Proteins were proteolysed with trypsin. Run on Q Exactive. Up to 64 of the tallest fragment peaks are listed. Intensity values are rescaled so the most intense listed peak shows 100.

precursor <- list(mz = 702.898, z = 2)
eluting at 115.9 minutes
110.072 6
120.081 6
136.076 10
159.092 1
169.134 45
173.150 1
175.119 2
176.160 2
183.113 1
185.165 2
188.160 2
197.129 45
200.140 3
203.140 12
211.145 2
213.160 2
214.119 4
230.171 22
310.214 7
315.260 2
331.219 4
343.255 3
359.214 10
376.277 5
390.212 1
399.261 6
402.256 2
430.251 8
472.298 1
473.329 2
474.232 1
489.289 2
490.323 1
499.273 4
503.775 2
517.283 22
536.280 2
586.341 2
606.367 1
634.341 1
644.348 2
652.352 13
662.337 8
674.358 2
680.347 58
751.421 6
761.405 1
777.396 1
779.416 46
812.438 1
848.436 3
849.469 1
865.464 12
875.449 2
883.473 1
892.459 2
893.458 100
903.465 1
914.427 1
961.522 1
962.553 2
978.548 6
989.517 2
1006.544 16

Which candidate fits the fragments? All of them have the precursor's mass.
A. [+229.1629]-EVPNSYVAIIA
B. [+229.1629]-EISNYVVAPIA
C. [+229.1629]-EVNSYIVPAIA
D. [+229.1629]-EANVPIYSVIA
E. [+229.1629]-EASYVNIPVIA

E fits best. The b and y ions that match come to 2 for A, 3 for B, 2 for C, 3 for D and 9 for E.

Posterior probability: 99%
Marked peaks:
136.076 Y immonium
169.134 int PV-CO
185.165 int VI-CO
197.129 int PV
203.140 y2
211.145 int IP
213.160 int VI
214.119 int VN
230.171 cleaved tag
310.214 int IPV
331.219 a1
359.214 b1
399.261 y4
402.256 a2
430.251 b2
489.289 a3
499.273 b3-H2O
517.283 b3
652.352 a4
662.337 b4-H2O
680.347 b4
751.421 a5
761.405 b5-H2O
779.416 b5
865.464 a6
875.449 b6-H2O
893.458 b6
978.548 a7
989.517 b7-NH3
1006.544 b7